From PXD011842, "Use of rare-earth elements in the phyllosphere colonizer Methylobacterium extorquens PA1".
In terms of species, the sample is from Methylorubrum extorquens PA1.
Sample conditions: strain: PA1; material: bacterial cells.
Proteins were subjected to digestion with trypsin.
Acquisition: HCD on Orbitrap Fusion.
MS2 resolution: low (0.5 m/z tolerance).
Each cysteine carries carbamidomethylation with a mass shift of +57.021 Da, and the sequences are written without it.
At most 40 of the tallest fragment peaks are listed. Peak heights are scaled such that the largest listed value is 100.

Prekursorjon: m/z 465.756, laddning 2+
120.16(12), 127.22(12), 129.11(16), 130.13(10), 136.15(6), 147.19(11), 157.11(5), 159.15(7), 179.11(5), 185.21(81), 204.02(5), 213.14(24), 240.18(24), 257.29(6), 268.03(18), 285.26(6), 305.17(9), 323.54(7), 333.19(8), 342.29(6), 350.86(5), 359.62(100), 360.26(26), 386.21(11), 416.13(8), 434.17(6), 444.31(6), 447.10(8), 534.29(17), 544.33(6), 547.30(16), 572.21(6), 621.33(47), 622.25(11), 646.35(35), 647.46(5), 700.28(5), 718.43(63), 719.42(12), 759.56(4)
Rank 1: VLPSSNWK
Posterior probability: 99%
Chemical formula: C43H67N11O12; Share of listed intensity explained: 60%; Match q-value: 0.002
Peak annotations: y1-H2O 129.11 | y1 147.19 | imm W 159.15 | a2 185.21 | b2 213.14 | y2 333.19 | y6^2 359.62 | y4 534.29 | y5 621.33 | y5+i 622.25 | y6-H2O 700.28 | y6 718.43 | y6+i 719.42